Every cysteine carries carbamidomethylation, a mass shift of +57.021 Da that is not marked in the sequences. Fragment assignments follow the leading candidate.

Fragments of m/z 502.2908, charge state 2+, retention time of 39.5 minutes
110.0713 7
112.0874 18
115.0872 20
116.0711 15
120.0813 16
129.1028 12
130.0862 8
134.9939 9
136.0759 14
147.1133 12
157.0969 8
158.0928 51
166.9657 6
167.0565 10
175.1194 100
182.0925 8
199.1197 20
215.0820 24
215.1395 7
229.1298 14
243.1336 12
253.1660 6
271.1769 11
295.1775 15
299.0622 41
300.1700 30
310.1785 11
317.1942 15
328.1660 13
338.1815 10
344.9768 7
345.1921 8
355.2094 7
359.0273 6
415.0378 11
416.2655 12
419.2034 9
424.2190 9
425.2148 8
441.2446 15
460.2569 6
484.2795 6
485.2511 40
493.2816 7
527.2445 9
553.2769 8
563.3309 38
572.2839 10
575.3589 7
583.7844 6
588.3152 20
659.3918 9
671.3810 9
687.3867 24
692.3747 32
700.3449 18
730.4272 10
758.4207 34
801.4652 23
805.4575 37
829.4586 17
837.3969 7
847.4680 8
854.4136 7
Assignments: y1 175.1194; y3 317.1942; y4 416.2655; y5 563.3309; y6 692.3747; y7 805.4575; b1 199.1197; b3 441.2446; b4 588.3152; b5 687.3867; b6 758.4207; b7 829.4586; y1-NH3 158.0928; y2-NH3 229.1298; y3-NH3 300.1700; y6-NH3++ 338.1815; b2-NH3 295.1775; b3-NH3 424.2190; a5 659.3918; a6 730.4272; a7 801.4652; p-H2O++ 493.2816; int(LE-CO) 215.1395; int(LE) 243.1336; imm. R-NH3 112.0874; imm. F 120.0813
Possible peptides:
- [Acetyl]-RLEFVAAR [confident]
Mods: acetylation on the N-terminus
Molecular formula: C45H74N14O12
Bonds covered: 7 of 7
Protein: Poliovirus receptor (PVR, P15151)
Position in protein: 91-98
Taxon: Homo sapiens
Observed mass: 1002.567 Da

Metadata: The sample was obtained from Homo sapiens. The protease here was trypsin. Acquired with HCD fragmentation.